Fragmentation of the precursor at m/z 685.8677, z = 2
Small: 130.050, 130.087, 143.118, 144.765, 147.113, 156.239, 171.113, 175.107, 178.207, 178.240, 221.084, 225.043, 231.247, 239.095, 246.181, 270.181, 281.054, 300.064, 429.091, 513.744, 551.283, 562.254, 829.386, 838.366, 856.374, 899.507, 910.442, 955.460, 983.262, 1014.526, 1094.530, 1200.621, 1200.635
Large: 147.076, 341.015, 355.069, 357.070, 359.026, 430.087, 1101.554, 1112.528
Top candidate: GLVSDNTHTTVVK
Match confidence: very strong, 99%
PTMs: none; Monoisotopic mass: 1369.7201 Da; Mass error: +0.5 ppm; Intensity explained: 24%; Cleavages seen: 7 of 12; Order not shown by the fragments: G1-L2, N6-T10
Fragment ions: y1-NH3 (130.087) | a2 (143.118) | y1 (147.113) | b2 (171.113) | y2 (246.181) | b3 (270.181) | b10++ (513.744) | y10++ (551.283) | y8 (899.507) | y9 (1014.526) | y10 (1101.554) | y11 (1200.621)

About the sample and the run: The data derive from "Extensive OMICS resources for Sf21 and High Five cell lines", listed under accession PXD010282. Species in the dataset: Spodoptera frugiperda and Trichoplusia ni. Sample details: strain: High Five; material: cells; extract: tryptic peptides, high pH reversed-phase prefractionated; method: MaxQuant Andromeda peak list, HCD FTMS. The proteins underwent trypsin digestion. Fragment peaks have been charge-reduced to 1+ wherever their charge could be determined.